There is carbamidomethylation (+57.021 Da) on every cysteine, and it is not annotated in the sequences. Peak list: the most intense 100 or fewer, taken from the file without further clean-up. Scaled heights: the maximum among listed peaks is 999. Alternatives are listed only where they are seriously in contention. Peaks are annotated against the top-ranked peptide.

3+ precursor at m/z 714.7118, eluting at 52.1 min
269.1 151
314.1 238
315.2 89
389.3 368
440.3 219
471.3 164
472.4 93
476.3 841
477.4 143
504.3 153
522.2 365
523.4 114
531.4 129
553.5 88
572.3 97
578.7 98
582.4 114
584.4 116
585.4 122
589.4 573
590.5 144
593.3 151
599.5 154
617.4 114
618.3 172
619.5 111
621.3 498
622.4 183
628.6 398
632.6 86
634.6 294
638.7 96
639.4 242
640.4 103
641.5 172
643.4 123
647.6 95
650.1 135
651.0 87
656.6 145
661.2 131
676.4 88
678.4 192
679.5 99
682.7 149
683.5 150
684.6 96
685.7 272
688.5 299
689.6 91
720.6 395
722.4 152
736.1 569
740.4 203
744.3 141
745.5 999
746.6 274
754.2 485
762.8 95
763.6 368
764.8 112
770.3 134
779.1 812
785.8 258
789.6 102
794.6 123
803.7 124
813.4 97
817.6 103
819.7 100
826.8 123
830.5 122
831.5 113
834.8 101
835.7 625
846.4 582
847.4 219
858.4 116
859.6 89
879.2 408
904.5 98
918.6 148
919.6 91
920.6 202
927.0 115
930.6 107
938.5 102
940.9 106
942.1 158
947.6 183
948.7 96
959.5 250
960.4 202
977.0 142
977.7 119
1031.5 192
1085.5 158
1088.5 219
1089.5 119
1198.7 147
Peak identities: no ion series assigned
Ranking: no reliable match

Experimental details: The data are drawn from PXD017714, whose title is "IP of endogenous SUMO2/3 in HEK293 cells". This one is from Homo sapiens. Recorded for this sample: strain: HEK293 Flp-In T-REx; material: cells; genotype: tetracycline-inducible BirA*-glucocorticoid receptor (wild type GR); treatment: vehicle (ethanol); time: 2 h; temperature: 37 °C (no heat shock); extract: SUMO2/3 immunoprecipitation. Peptides were generated by digestion with trypsin. Fragment spectra were generated by CID and measured on LTQ Orbitrap Elite. Low-resolution MS/MS; allow 0.5 m/z on fragment masses.